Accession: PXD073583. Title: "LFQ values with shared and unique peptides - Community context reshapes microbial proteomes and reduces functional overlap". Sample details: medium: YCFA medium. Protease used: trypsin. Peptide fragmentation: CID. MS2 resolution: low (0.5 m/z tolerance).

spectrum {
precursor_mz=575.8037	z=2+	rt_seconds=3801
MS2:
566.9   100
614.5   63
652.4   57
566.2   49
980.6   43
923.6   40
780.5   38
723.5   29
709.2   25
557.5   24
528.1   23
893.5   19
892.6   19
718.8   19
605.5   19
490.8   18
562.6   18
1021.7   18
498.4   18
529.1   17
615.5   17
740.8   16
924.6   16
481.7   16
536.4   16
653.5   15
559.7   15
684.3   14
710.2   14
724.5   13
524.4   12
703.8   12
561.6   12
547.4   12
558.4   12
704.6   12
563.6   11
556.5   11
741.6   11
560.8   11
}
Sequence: GLSLDEIEFK
Est. probability: 0.98
Close rivals: none close
Modifications: none | Precursor error: +0.9 ppm | Bonds covered: 5 of 9 | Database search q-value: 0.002 | From protein: Magnesium transporter MgtE (SAMN02745229_00395, A0A1M5STJ5) | Location: 339-348 | Order taken from the database: D5-E6, I7-K10
Interpreted peaks: 566.9 = parent-H2O 2+, 980.6 = y8, 780.5 = y6, 893.5 = y7, 490.8 = y8 2+, 536.4 = y4, 547.4 = y9 2+